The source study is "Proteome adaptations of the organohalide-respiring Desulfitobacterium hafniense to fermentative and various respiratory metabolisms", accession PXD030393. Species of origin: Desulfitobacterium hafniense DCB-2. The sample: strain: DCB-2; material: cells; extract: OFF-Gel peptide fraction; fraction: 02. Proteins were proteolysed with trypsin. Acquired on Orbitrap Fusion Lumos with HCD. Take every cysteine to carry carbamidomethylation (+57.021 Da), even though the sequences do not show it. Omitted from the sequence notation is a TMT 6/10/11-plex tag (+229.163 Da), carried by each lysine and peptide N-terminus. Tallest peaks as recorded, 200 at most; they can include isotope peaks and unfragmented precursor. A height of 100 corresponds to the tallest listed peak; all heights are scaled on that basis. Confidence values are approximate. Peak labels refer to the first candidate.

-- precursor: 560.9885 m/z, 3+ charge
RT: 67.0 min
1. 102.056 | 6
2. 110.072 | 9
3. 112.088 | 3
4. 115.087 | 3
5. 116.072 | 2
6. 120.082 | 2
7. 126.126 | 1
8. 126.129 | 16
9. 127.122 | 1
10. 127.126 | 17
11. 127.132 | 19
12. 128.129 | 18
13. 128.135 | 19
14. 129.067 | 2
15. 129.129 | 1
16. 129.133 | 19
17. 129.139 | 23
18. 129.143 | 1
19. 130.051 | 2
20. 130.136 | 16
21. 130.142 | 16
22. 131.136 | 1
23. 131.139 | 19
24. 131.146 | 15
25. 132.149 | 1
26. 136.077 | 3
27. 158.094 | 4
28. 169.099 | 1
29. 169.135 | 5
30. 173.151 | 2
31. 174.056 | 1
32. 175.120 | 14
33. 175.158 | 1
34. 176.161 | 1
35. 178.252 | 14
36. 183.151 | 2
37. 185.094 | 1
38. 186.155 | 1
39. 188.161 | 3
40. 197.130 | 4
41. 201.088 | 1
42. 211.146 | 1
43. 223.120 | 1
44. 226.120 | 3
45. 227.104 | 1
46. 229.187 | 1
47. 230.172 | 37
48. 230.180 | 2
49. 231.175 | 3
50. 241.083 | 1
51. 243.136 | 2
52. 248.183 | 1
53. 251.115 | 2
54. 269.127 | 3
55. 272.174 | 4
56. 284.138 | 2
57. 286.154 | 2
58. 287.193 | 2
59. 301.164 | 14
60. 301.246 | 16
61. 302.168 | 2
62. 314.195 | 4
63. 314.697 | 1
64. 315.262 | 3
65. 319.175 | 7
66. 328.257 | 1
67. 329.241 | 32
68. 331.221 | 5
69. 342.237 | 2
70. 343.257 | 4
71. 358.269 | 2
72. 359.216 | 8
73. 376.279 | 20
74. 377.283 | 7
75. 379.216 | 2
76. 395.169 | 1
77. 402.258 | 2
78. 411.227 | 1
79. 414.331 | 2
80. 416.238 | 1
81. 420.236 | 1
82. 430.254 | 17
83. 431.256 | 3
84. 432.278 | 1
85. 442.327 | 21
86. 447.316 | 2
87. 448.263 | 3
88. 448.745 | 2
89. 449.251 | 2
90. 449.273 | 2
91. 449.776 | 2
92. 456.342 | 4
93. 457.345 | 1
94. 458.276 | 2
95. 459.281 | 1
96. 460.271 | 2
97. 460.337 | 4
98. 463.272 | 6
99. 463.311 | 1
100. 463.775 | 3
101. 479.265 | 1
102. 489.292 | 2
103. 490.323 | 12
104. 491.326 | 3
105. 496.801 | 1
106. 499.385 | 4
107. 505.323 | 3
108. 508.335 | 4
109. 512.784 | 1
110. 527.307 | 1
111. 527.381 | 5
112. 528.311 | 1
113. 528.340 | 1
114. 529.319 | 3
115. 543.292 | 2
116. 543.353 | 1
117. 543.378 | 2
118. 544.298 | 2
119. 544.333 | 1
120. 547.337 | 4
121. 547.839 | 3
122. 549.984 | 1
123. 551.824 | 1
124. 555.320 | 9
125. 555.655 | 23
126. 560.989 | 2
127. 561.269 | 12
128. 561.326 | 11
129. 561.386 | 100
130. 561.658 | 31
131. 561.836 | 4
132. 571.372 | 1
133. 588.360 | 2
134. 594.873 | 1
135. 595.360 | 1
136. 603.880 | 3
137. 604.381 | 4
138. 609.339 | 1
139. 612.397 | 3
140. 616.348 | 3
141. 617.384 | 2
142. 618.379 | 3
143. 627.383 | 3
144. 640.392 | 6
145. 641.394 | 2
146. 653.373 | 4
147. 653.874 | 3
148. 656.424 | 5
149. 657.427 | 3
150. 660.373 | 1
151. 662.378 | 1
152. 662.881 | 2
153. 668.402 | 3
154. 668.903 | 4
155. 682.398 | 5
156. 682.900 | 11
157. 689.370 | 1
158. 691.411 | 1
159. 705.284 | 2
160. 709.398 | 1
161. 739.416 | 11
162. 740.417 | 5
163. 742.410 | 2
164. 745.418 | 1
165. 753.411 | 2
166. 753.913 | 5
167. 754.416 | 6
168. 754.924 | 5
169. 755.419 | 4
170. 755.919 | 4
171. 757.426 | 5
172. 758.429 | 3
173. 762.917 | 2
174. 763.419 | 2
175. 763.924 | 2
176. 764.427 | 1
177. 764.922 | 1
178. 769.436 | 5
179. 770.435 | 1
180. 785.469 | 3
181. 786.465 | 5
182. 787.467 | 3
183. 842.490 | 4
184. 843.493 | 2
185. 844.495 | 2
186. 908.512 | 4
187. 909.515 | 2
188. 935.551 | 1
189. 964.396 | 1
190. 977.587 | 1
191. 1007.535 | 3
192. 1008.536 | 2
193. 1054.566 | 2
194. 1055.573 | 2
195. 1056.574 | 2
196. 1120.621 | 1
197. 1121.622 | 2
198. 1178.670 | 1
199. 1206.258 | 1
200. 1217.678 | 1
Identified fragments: {"376.279": "y1", "490.323": "y2", "627.383": "y3", "314.195": "y3^2", "742.410": "y4", "420.236": "y5^2", "448.745": "y6^2", "343.257": "b1", "456.342": "b2", "527.381": "b3", "656.424": "b4", "785.469": "b5", "842.490": "b6", "1054.566": "b8", "358.269": "y1-H2O", "411.227": "y5-H2O^2", "315.262": "a1", "499.385": "a3", "560.989": "prec^3", "102.056": "immonium E", "110.072": "immonium H", "230.172": "cleaved tag", "126.126": "reporter ion", "126.129": "reporter ion", "127.122": "reporter ion", "127.126": "reporter ion", "127.132": "reporter ion", "128.129": "reporter ion", "128.135": "reporter ion", "129.129": "reporter ion", "129.133": "reporter ion", "129.139": "reporter ion", "129.143": "reporter ion", "130.136": "reporter ion", "130.142": "reporter ion", "131.136": "reporter ion", "131.139": "reporter ion", "131.146": "reporter ion", "132.149": "reporter ion 13C", "231.175": "cleaved tag 13C", "314.697": "y3^2 13C", "377.283": "y1 13C", "449.251": "y6^2 13C", "457.345": "b2 13C", "491.326": "y2 13C", "657.427": "b4 13C", "843.493": "b6 13C", "844.495": "b6 13C2", "1055.573": "b8 13C", "1056.574": "b8 13C2"}
Sequence: ILAEEGPDHNK 99%
Calculated monoisotopic mass: 1679.9248 Da | Error: +11.2 ppm | Matched intensity: 36% | Bond coverage: 10 of 10 | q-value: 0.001 | Protein match: Ribonuclease 3 (rnc, B8FRR9) | Residues: 210-220 | Stretches of unproven order: none